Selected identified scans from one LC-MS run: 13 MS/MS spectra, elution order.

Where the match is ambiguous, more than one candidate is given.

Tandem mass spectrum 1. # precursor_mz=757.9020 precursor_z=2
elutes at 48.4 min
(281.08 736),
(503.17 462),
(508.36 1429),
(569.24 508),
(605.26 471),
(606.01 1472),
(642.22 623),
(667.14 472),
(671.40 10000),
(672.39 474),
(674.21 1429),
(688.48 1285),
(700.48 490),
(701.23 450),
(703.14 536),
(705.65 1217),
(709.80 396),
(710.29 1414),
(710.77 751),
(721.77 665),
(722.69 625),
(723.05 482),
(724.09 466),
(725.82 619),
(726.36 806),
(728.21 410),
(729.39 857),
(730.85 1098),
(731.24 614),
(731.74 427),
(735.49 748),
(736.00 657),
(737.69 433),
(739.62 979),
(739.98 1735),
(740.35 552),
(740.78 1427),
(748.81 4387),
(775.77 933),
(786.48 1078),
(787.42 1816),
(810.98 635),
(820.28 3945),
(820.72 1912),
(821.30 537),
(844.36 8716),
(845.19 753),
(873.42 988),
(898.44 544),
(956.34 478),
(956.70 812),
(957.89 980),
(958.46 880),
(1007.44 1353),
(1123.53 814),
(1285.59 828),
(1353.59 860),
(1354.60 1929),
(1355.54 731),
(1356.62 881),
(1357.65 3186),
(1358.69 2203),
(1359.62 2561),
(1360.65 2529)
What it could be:
1. (+304.21)-SSYSN(+0.98)YGK(+304.21) | almost certain, 98%
Mods: a TMTpro tag on the N-terminus, deamidation on N5 and a TMTpro tag on K8
Precursor error: -1.0 ppm
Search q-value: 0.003
From protein: Secreted subtilisin-like protease (KY5_1732, A0A291Q4P7)
Residues: 393-400
Fragment matches:
  508.36 y2
  671.40 y3
  786.48 y4
  873.42 y5
  1123.53 y7
  642.22 b3
  729.39 b4
  844.36 b5
  1007.44 b6
  748.81 p-H2O^2
  672.39 y3 iso1
  845.19 b5 iso1

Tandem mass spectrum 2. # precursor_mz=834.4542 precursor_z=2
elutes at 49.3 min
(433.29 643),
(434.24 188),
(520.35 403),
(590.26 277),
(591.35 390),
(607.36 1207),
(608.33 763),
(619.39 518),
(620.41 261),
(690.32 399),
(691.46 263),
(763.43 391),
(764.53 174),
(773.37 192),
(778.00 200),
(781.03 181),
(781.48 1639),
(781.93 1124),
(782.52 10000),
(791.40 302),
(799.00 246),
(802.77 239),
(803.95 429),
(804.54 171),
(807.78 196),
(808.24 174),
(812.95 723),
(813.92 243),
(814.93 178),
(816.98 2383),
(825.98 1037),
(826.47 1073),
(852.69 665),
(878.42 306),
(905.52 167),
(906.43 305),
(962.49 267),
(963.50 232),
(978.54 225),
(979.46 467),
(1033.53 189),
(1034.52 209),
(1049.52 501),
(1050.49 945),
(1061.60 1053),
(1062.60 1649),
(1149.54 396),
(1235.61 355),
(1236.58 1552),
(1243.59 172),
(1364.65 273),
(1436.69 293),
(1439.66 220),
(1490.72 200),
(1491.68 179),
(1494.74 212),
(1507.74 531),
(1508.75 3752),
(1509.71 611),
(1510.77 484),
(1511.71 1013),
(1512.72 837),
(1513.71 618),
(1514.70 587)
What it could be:
1. (+304.21)-QSVATNGVPATYR | highly likely, 90%
Mods: a TMTpro tag on the N-terminus
Precursor error: -1.5 ppm
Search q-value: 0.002
From protein: Myo-inositol 2-dehydrogenase (KY5_0161c, A0A291Q0G0)
Residues: 69-81
Fragment matches:
  607.36 y5
  978.54 y9
  1049.52 y10
  1235.61 y12
  433.29 b1
  520.35 b2
  619.39 b3
  690.32 b4
  791.40 b5
  905.52 b6
  962.49 b7
  1061.60 b8
  590.26 y5-NH3
  591.35 a3
  434.24 b1 iso1
  620.41 b3 iso1

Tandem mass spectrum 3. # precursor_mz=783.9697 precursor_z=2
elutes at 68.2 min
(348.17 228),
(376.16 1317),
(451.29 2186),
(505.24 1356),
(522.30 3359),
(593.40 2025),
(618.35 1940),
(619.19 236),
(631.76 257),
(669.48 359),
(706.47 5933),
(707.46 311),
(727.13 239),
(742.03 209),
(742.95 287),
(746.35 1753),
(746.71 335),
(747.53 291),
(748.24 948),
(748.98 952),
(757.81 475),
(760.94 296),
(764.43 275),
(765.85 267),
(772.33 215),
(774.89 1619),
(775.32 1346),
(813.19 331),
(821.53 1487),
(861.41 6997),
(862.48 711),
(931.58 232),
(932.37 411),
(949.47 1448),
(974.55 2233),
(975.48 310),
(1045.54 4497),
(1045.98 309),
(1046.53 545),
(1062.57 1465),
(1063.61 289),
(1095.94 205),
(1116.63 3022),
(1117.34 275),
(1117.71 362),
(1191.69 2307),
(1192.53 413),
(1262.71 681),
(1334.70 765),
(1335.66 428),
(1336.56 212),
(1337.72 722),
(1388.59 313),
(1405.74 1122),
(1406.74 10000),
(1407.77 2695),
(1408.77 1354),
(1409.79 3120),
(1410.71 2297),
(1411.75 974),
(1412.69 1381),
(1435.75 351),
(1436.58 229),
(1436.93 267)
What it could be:
1. (+304.21)-AELQDLAAK(+304.21) | almost certain, 99%
Mods: a TMTpro tag on the N-terminus and a TMTpro tag on K9
Precursor error: -1.6 ppm
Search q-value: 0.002
From protein: Uncharacterized protein (KY5_6405c, A0A291QIZ3)
Residues: 97-105
Fragment matches:
  451.29 y1
  522.30 y2
  593.40 y3
  706.47 y4
  821.53 y5
  949.47 y6
  1062.57 y7
  1191.69 y8
  376.16 b1
  505.24 b2
  618.35 b3
  746.35 b4
  861.41 b5
  974.55 b6
  1045.54 b7
  1116.63 b8
  931.58 y6-H2O
  348.17 a1
  774.89 p-H2O^2
  619.19 b3 iso1
  707.46 y4 iso1
  862.48 b5 iso1
  975.48 b6 iso1
  1063.61 y7 iso1
  1192.53 y8 iso1

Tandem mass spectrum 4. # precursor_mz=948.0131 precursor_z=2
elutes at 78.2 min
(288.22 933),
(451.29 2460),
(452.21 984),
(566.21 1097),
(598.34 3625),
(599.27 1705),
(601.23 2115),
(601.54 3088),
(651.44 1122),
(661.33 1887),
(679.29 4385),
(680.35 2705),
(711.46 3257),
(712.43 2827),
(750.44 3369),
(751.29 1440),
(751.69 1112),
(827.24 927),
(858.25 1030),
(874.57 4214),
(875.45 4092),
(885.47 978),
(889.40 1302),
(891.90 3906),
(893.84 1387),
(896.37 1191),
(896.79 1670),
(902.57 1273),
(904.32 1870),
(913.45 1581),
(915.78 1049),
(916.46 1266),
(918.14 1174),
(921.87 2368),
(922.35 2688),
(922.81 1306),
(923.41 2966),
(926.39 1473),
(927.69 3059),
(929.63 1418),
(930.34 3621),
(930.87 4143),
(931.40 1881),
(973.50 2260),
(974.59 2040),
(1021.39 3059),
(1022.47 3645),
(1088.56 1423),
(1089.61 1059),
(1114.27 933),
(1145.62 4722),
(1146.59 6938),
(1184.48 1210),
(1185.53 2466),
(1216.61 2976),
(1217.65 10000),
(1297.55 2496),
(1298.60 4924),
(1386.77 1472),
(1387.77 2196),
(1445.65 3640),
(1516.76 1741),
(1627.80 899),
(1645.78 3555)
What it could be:
1. LHEEGIAGDVYLFK(+304.21) | almost certain, 99%
Mods: a TMTpro tag on K14
Precursor error: -2.4 ppm
From protein: Pup--protein ligase (pafA, A0ABY3WNA6)
Residues: 97-110
Fragment matches:
  451.29 y1
  598.34 y2
  711.46 y3
  874.57 y4
  973.50 y5
  1088.56 y6
  1145.62 y7
  1216.61 y8
  1386.77 y10
  891.90 y13^2
  566.21 b5
  679.29 b6
  750.44 b7
  922.35 b9
  1021.39 b10
  1184.48 b11
  1297.55 b12
  1627.80 y12-NH3
  661.33 b6-H2O
  904.32 b9-H2O
  452.21 y1 iso1
  599.27 y2 iso1
  751.29 b7 iso1
  1089.61 y6 iso1

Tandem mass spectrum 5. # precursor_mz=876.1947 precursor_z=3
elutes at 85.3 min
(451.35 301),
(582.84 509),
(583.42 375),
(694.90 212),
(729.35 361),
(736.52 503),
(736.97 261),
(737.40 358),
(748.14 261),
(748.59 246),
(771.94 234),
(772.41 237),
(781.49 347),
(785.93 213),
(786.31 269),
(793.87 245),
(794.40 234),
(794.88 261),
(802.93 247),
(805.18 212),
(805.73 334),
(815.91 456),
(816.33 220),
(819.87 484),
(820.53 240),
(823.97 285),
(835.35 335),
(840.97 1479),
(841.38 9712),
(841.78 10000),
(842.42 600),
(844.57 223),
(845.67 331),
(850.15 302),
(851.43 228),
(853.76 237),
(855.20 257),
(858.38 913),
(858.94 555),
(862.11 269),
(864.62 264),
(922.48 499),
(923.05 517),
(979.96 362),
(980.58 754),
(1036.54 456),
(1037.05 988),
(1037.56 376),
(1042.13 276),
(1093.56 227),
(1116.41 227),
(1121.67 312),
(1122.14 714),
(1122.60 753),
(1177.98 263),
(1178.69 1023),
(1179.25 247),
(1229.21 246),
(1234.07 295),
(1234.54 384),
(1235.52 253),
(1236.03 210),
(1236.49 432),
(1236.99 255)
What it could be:
1. GITIGILDSGIDLGHPALK(+304.21)K(+304.21) | almost certain, 99%
Mods: a TMTpro tag on K19 and a TMTpro tag on K20
Precursor error: -3.5 ppm
From protein: Outer membrane stress sensor protease DegS (KY5_2774, A0A291Q840)
Residues: 195-214
Fragment matches:
  451.35 y1
  1037.05 y14^2
  1178.69 y17^2
  841.78 y10-H2O^2

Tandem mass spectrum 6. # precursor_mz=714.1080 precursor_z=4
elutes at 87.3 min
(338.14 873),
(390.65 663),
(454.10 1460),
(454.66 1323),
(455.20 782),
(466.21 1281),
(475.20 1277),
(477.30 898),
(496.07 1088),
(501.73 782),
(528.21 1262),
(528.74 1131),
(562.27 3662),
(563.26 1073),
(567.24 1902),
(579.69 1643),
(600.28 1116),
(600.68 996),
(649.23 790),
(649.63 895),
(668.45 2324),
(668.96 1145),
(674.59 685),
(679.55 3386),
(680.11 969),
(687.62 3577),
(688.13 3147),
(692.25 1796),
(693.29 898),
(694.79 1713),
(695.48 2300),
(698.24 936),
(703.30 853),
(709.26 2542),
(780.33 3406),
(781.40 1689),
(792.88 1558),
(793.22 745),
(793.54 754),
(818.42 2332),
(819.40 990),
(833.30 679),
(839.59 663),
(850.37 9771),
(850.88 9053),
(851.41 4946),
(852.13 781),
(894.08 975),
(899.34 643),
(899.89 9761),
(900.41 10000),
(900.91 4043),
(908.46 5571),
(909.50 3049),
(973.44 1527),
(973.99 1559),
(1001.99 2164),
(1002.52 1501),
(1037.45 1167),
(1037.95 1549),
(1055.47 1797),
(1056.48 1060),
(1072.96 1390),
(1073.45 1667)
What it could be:
1. (+304.21)-TAPEDLADRDPVDVFGAAFSHYR | almost certain, 99%
Mods: a TMTpro tag on the N-terminus
Precursor error: -0.9 ppm
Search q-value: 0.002
From protein: NAD-specific glutamate dehydrogenase, large form (KY5_3163c, A0A291Q8Z4)
Residues: 59-81
Fragment matches:
  338.14 y2
  475.20 y3
  562.27 y4
  709.26 y5
  780.33 y6
  390.65 y6^2
  851.41 y7
  908.46 y8
  1055.47 y9
  679.55 y18^3
  477.30 b2
  703.30 b4
  818.42 b5
  1002.52 b7
  501.73 b7^2
  792.88 b12^2
  850.37 b13^2
  900.41 b14^2
  973.99 b15^2
  1001.99 b16^2
  1072.96 b18^2
  839.59 b21^3
  1037.45 y9-H2O or b17^2
  563.26 y4 iso1
  781.40 y6 iso1
  819.40 b5 iso1
  909.50 y8 iso1
  1056.48 y9 iso1

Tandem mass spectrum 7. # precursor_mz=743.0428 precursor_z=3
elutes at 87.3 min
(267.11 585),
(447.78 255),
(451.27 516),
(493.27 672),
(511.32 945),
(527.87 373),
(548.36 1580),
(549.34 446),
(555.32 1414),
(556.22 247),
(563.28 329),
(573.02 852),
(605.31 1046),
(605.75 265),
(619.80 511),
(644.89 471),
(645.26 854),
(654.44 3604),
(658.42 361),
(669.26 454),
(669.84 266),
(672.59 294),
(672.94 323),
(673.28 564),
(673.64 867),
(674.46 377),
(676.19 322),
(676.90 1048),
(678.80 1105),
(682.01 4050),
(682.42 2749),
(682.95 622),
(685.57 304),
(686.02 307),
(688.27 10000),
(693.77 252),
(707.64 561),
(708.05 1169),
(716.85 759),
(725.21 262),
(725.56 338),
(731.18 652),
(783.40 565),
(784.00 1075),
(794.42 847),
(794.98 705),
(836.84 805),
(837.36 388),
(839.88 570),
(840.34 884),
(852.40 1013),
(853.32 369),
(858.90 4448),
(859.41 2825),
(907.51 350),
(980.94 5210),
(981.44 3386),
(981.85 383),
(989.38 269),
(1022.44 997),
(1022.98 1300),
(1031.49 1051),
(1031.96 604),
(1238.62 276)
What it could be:
1. (+304.21)-IHPELC(+57.02)ALHPDEPFTF | almost certain, 99%
Mods: a TMTpro tag on the N-terminus and carbamidomethylation on C6
Precursor error: -1.7 ppm
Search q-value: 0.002
From protein: Cyclohexadienyl dehydratase (KY5_0958c, A0A291Q3A5)
Residues: 220-235
Fragment matches:
  267.11 y2
  511.32 y4
  852.40 y7
  989.38 y8
  836.84 y14^2
  555.32 b2
  447.78 b5^2
  527.87 b6^2
  1238.62 b8
  619.80 b8^2
  794.42 b11^2
  858.90 b12^2
  573.02 b12^3
  907.51 b13^2
  980.94 b14^2
  654.44 b14^3
  1031.49 b15^2
  493.27 y4-H2O
  1022.44 b15-H2O^2
  688.27 b9^2 or b15^3
  556.22 b2 iso1
  853.32 y7 iso1

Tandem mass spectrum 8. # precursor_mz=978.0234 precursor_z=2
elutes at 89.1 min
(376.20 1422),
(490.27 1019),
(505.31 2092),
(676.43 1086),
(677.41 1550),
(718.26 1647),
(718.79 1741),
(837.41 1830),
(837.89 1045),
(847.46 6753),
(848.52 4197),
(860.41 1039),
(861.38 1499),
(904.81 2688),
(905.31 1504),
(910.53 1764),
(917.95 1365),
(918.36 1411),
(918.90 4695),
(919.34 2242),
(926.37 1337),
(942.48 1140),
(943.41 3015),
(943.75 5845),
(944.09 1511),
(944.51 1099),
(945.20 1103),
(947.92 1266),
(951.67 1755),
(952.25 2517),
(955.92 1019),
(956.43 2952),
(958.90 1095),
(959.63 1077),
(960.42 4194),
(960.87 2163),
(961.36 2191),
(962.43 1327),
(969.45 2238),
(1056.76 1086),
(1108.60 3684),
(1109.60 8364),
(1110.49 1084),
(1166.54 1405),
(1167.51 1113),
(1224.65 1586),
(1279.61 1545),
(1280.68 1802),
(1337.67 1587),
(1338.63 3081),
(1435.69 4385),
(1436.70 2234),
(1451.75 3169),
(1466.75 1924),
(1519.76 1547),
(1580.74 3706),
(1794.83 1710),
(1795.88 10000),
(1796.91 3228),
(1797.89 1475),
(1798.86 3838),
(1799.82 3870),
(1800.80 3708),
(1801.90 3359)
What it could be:
1. (+304.21)-AELNDFTALGELTTR | highly likely, 90%
Mods: a TMTpro tag on the N-terminus
Precursor error: -0.5 ppm
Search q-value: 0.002
From protein: SIMPL domain-containing protein (KY5_1973c, A0A291Q5H4)
Residues: 105-119
Fragment matches:
  490.27 y4
  676.43 y6
  860.41 y8
  1108.60 y10
  1337.67 y12
  376.20 b1
  505.31 b2
  847.46 b5
  1166.54 b8
  1279.61 b9
  848.52 b5 iso1
  1167.51 b8 iso1

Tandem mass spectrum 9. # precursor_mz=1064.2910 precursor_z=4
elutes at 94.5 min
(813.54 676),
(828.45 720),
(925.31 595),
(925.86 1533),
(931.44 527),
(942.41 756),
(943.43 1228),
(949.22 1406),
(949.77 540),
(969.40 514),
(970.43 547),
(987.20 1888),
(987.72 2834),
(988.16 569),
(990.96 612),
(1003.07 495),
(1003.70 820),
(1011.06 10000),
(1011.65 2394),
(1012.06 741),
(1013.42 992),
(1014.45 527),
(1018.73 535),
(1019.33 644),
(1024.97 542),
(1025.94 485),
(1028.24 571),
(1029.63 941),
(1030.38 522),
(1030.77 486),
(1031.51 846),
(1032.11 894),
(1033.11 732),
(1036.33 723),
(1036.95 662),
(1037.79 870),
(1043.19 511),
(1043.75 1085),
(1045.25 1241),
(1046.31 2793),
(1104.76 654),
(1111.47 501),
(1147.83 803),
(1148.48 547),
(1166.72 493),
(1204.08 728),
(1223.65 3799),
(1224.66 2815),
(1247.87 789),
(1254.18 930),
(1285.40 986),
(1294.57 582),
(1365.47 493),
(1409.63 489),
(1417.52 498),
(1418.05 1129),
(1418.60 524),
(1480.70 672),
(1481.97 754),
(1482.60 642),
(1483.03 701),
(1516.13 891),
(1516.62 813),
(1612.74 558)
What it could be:
1. (+304.21)-QQELGAVFLEGGGWERPHWYEANAPLAEGIELPER via the M+1 peak | highly likely, 95%
2. (+304.21)-QQELGAVFLEGGGWERPHWYEAN(+0.98)APLAEGIELPER | less likely, 5%
Either deamidation, or the instrument picked a heavier isotope.
Mods: a TMTpro tag on the N-terminus
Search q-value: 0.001
From protein: Dimethylglycine oxidase (KY5_1140, A0A291Q3R3)
Residues: 442-476
Fragment matches, assuming the first:
  813.54 y7
  942.41 y8
  1013.42 y9
  1223.65 y11
  1294.57 y12
  1418.05 y25^2
  931.44 b6
  1031.51 b16^2
  949.22 b22^3
  987.20 b23^3
  1516.13 b24^2
  1011.06 b24^3
  1147.83 b28^3
  1014.45 y9 iso1
  1224.66 y11 iso1

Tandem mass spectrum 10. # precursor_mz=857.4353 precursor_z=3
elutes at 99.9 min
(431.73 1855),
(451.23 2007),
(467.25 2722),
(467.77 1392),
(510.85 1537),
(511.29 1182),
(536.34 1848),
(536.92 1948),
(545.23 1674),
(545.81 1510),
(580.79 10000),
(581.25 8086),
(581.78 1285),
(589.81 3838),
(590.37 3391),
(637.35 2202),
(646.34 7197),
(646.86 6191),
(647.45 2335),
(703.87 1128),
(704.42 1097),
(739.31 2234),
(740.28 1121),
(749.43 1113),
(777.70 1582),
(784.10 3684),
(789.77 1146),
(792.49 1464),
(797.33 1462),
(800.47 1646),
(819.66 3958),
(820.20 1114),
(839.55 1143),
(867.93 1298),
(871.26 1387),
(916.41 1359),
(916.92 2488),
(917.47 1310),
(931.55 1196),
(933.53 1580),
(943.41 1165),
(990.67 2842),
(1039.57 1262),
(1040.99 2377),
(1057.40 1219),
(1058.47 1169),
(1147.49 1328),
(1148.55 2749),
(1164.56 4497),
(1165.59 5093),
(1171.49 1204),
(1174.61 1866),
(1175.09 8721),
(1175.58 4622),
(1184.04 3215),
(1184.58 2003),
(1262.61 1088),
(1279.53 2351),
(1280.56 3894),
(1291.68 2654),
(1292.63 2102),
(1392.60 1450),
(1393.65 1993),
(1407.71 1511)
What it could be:
1. (+304.21)-VEDTIASSAIDPSGAIFTGGTAW | highly likely, 90%
Mods: a TMTpro tag on the N-terminus
Precursor error: -1.2 ppm
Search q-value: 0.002
From protein: SD-repeat containing protein B domain-containing protein (KY5_0206c, A0A291Q152)
Residues: 540-562
Fragment matches:
  739.31 y7
  1164.56 y12
  1279.53 y13
  1392.60 y14
  749.43 b4
  933.53 b6
  589.81 b9^2
  1291.68 b10
  646.34 b10^2
  703.87 b11^2
  916.92 b16^2
  1040.99 b18^2
  1148.55 b21^2
  1184.04 b22^2
  1174.61 b22-H2O^2
  740.28 y7 iso1
  1292.63 b10 iso1

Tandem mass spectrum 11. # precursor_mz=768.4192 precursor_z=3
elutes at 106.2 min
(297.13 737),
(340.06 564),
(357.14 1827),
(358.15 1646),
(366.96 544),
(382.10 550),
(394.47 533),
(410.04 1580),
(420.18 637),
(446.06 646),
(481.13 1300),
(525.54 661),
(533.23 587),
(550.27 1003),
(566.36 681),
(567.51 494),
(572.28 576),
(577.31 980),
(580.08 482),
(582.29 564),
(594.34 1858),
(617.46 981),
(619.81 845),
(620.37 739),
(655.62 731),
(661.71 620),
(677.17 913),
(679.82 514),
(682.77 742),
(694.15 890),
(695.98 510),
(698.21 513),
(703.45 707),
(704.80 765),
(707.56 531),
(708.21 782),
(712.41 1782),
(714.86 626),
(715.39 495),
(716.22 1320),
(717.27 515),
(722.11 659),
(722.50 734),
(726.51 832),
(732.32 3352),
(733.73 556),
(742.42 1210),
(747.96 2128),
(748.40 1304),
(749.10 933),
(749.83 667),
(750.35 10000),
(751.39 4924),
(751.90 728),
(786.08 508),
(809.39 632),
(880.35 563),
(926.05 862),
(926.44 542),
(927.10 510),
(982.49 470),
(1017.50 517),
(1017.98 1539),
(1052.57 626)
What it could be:
1. (+304.21)-DIPLPDGQVIAAGDAILASY | highly likely, 90%
Mods: a TMTpro tag on the N-terminus
Precursor error: -1.0 ppm
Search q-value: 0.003
From protein: Putative cytochrome P450 hydroxylase (KY5_0744, A0A291Q2D2)
Residues: 312-331
Fragment matches:
  340.06 y3
  566.36 y5
  809.39 y8
  880.35 y9
  420.18 b1
  533.23 b2
  677.17 b10^2
  712.41 b11^2
  747.96 b12^2
  926.05 b16^2
  1017.98 b18^2

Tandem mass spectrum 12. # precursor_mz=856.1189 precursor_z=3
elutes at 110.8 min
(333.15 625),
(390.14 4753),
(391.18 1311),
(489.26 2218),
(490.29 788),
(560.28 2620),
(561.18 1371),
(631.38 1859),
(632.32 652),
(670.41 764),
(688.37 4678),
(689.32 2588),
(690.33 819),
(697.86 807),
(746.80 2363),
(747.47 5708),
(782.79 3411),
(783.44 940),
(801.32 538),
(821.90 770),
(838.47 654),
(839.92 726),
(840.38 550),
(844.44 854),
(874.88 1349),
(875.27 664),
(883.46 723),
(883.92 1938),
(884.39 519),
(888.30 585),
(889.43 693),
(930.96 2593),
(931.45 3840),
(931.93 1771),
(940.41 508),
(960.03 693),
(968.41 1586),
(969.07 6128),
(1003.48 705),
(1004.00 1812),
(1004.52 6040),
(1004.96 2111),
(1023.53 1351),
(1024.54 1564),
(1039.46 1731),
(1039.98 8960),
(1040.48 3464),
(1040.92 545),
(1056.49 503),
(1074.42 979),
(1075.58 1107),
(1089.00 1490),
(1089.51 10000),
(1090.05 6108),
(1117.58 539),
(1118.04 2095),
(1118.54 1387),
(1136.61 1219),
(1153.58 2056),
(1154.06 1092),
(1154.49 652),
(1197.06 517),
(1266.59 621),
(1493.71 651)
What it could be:
1. (+304.21)-GAENFSIIENLADSLGAAVGASR | almost certain, 99%
Mods: a TMTpro tag on the N-terminus
Precursor error: -0.4 ppm
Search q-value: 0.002
From protein: Electron transfer flavoprotein, alpha subunit (KY5_0896c, A0A291Q368)
Residues: 212-234
Fragment matches:
  333.15 y3
  390.14 y4
  489.26 y5
  560.28 y6
  631.38 y7
  688.37 y8
  801.32 y9
  1003.48 y11
  1074.42 y12
  1023.53 b7
  1136.61 b8
  746.80 b11^2
  782.79 b12^2
  839.92 b13^2
  883.92 b14^2
  968.41 b16^2
  1004.52 b17^2
  1039.98 b18^2
  1089.51 b19^2
  1118.04 b20^2
  1153.58 b21^2
  1197.06 b22^2
  670.41 y8-H2O
  783.44 y9-H2O
  1056.49 y12-H2O
  1118.54 b8-H2O
  930.96 b15-H2O^2
  391.18 y4 iso1
  490.29 y5 iso1
  632.32 y7 iso1
  689.32 y8 iso1

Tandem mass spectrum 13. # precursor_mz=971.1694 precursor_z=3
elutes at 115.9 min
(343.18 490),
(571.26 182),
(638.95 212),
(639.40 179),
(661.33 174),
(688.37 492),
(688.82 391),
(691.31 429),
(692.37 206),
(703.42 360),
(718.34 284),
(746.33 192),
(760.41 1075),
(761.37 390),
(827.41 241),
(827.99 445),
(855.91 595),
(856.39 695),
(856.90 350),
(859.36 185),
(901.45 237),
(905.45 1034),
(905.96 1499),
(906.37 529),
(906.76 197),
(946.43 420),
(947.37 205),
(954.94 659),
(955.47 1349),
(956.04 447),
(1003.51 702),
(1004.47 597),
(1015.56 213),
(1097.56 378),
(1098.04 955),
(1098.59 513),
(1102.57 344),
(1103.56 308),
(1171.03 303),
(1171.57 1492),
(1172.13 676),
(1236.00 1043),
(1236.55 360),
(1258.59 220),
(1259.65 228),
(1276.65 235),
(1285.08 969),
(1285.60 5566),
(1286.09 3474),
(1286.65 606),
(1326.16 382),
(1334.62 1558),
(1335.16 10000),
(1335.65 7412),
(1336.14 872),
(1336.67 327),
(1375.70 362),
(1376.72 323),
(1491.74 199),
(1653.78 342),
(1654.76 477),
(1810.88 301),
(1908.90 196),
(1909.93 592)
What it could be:
1. (+304.21)-DAEAPIFDLVDYGVVGDLFEVVPQ | highly likely, 90%
Mods: a TMTpro tag on the N-terminus
Precursor error: +0.0 ppm
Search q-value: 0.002
From protein: Electron transfer flavoprotein, alpha subunit (KY5_0896c, A0A291Q368)
Residues: 287-310
Fragment matches:
  343.18 y3
  571.26 y5
  718.34 y6
  946.43 y8
  1003.51 y9
  1102.57 y10
  691.31 b4
  901.45 b6
  1276.65 b9
  1375.70 b10
  1653.78 b12
  827.41 b12^2
  855.91 b13^2
  905.96 b14^2
  1908.90 b15
  955.47 b15^2
  1098.04 b18^2
  1171.57 b19^2
  1236.00 b20^2
  1285.60 b21^2
  1335.16 b22^2
  760.41 a5
  692.37 b4 iso1
  947.37 y8 iso1
  1376.72 b10 iso1

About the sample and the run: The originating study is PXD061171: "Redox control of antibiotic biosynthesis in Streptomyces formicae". Sample species: Streptomyces formicae. Conditions of this sample: material: whole-cell biomass; medium: SFM agar; time: 5 days growth. Proteolysis was carried out with trypsin. Mass spectrometer: Orbitrap Eclipse. Fragmentation method: CID. Expect fragment mass errors of up to 0.5 m/z.